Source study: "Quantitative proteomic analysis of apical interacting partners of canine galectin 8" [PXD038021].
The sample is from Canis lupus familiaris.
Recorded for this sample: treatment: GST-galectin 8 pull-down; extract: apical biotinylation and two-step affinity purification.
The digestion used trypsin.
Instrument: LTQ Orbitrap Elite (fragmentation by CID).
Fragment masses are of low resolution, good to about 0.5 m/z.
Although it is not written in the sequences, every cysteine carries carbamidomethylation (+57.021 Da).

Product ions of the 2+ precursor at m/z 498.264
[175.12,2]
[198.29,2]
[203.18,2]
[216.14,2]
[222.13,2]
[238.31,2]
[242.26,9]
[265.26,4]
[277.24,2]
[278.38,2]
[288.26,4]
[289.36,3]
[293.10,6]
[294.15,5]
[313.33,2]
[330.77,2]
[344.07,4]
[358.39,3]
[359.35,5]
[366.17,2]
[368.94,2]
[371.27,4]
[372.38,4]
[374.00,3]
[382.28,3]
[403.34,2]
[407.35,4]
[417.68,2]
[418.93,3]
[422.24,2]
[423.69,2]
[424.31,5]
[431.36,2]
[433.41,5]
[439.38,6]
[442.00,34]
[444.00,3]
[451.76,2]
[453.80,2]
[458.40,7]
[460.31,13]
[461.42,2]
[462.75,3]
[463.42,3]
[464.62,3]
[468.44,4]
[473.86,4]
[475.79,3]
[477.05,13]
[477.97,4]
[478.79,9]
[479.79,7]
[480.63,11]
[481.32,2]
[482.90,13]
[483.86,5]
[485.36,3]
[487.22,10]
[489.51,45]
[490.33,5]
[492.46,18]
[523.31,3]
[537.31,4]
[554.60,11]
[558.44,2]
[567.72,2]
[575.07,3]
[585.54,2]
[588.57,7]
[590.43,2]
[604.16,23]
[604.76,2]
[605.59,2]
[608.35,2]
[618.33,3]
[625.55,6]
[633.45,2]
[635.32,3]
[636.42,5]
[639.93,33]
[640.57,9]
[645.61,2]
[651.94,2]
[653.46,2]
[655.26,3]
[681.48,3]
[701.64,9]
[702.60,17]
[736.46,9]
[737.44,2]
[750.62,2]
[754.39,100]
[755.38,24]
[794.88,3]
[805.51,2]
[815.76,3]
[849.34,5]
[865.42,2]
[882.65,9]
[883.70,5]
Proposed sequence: IKEWYEK
ID confidence: 60%
Measured neutral mass: 994.513 Da
Fragment annotation:
y3: 439.38
y5: 754.39
y6: 882.65
y6^2: 442.00
b2: 242.26
b3: 371.27
y5-18: 736.46
b5-18: 702.60
p-18^2: 489.51
y5 M+1: 755.38
y6 M+1: 883.70